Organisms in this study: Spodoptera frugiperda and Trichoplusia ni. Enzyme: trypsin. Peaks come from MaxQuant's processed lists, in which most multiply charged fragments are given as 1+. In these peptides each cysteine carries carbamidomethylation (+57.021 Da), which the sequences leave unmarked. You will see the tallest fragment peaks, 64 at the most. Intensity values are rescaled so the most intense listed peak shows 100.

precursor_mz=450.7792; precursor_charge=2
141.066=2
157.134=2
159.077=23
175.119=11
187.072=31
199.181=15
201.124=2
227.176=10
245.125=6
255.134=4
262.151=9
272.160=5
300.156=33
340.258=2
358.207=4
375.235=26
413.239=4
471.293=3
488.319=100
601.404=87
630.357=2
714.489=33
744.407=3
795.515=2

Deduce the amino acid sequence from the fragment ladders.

Neutral mass 899.544 Da (precursor m/z 450.7792, 2+).

In the y series, reading runs from the C-terminus and begins at water plus a proton (19.018):
y1 175.119: +156.101 = R
y2 262.151: +87.032 = S
y3 375.235: +113.084 = L/I
y4 488.319: +113.084 = L/I
y5 601.404: +113.085 = L/I
y6 714.489: +113.085 = L/I
Gap between the last y ion and the whole peptide (MH+): 186.06 = a gap that may be W, or A + D, or E + G (this step gives no order)

In the b series, reading runs from the N-terminus and begins at a proton (1.007):
b(n) 187.072: +186.065 = a gap that may be W, or A + D, or E + G (this step gives no order)
b(n) 300.156: +113.084 = L/I
b(n) 413.239: +113.083 = L/I

The steps fix [186.065]LLLLSR, where a mass stands for residues that they leave open. L is written for L/I.

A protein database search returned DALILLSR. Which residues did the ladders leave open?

- DA: calculated 186.064, observed 186.065
Its calculated mass is 899.544 Da, and the precursor gives 899.544.

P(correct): 0.98
Peak assignments:
175.12: y1 +R
262.15: y2 +S
375.24: y3 +L
488.32: y4 +L
601.40: y5 +I
714.49: y6 +L
187.07: b2 +DA
300.16: b3 +L
413.24: b4 +I
245.13: y2-NH3
358.21: y3-NH3
471.29: y4-NH3
159.08: a2
272.16: a3
199.18: internal LI-CO
201.12: internal LS
227.18: internal LI
340.26: internal LIL